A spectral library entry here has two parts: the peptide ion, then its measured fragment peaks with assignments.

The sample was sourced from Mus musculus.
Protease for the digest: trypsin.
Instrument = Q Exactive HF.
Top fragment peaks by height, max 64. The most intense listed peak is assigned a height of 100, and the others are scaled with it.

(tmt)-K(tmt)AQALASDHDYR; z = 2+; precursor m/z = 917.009
110.072/12.0 imm. H
136.076/4.0 imm. Y
155.126/2.4
158.093/4.9 y1-NH3
158.136/2.5
159.133/2.3
173.150/3.5
175.119/20.5 y1
176.160/4.0
186.153/2.6
188.160/4.1
206.093/3.9
230.170/39.1 whole tag
253.093/8.8 int. DH
321.156/6.1 y2-NH3
338.182/100.0 y2
376.276/5.9
416.234/3.7
429.282/2.3
436.182/2.2 y3-NH3
453.210/3.5 y3
455.152/2.9 int. SDHD
485.827/3.3
521.345/3.2 b6++
531.262/13.7
559.433/8.7 a1
573.242/3.5 y4-NH3
587.429/19.9 b1
590.269/40.0 y4
622.375/12.4 b8++
630.469/3.1 a2
658.467/7.2 b2
676.906/2.6
690.905/2.2 b9++
701.743/4.0
748.418/8.6 b10++
758.532/3.3 a3
786.525/12.6 b3
829.566/4.6 a4
845.382/2.5
846.394/3.2
857.563/10.9 b4
863.367/2.8 y7
888.424/3.0
889.429/4.6
908.496/3.1 precursor-NH3++
942.652/3.3 a5
970.647/9.1 b5
1041.684/6.1 b6
1047.486/2.8 y9
1086.621/2.2
1128.717/2.6 b7
1243.742/16.4 b8
1246.583/5.1 y11
1337.708/2.4
1338.699/4.4
1340.712/2.6
1341.714/3.3
1495.829/7.4 b10
1657.855/3.4
1660.860/2.2
1674.875/5.5
1675.879/9.5
1678.887/6.8
Confidence: confident, 99%

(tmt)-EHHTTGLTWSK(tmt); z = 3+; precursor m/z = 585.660
101.072/18.7
104.053/21.9
110.072/94.8 imm. H
139.087/6.0
159.092/15.5 imm. W
173.150/4.5
175.119/9.0
176.160/5.2
185.092/5.7
188.160/6.2
195.088/4.5
221.104/6.9 int. HT-H2O
230.170/90.0 whole tag
237.168/7.2
239.114/7.3 int. HT
242.114/8.8
247.108/5.8
260.140/5.0
285.695/8.6
303.171/17.0
317.169/11.9 b3++
325.689/32.2
331.218/13.5 a1
338.182/12.3
344.690/16.3
345.681/5.4
358.688/11.4 b4-H2O++
359.213/55.0 b1
367.693/12.0 b4++
375.273/5.9
376.242/5.8
376.276/82.3 y1
387.198/5.4
395.214/5.9
400.206/9.6
409.212/5.3 b5-H2O++
415.710/9.0
424.715/4.6
428.718/6.9
437.722/18.9 b6-H2O++
446.728/13.8 b6++
463.308/57.8 y2
468.277/20.4 a2
473.329/69.3
474.240/61.3
480.268/6.1
491.266/15.2
496.272/80.8 b2
540.773/9.1
552.373/8.2
557.324/7.1
570.382/47.2
574.304/17.5
601.300/4.5
602.299/100.0
605.338/8.5 a3
633.331/13.5 b3
649.389/26.2 y3
673.372/30.1
701.367/54.3
750.436/19.5 y4
768.416/4.5
804.414/4.7
832.411/13.8
Confidence: confident, 99%

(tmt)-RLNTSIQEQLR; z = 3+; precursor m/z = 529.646
101.072/48.3 imm. Q
102.056/10.7 imm. E
110.072/30.8
112.088/25.8 imm. R-NH3
113.072/9.4
115.087/12.9
116.071/17.2
156.114/10.1
158.093/38.5 y1-NH3
173.129/10.4
175.119/100.0 y1
193.639/17.3 b1++
206.660/10.6
230.171/46.3 whole tag
240.098/15.0 int. QE-H2O
241.082/17.9
242.150/12.4 int. IQ
258.109/21.7 int. QE
271.177/17.1 y2-NH3
288.203/12.8 y2
343.730/32.7
344.250/10.9
349.214/27.3 b4-NH3++
357.727/8.8 b4++
369.140/14.6
369.246/36.4
376.276/24.8
383.725/8.9
386.168/9.9 int. QEQ
387.246/34.5
392.238/10.1 b5-H2O++
399.235/14.1 y3-NH3
401.243/43.5 b5++
416.262/35.3 y3
443.788/24.6
454.335/11.4
457.786/25.2 b6++
466.299/9.8
473.330/26.8
482.329/25.8 b2-NH3
507.817/18.6
521.814/43.2 b7++
545.306/39.9 y4
572.340/13.5
586.336/21.3 b8++
586.838/22.3 b8++ M+1
594.851/9.6
596.373/39.6 b3-NH3
650.866/8.8
655.352/10.2 y5-H2O
656.339/31.8 y5-NH3
673.364/64.6 y5
697.420/21.2 b4-NH3
715.402/9.0
756.456/13.3
766.445/12.0
773.484/10.4 a5
784.456/18.7 b5-NH3
786.448/29.6 y6
801.479/17.4 b5
873.479/21.2 y7
886.572/14.8 a6
914.566/10.3 b6
1042.620/9.7 b7
Confidence: confident, 99%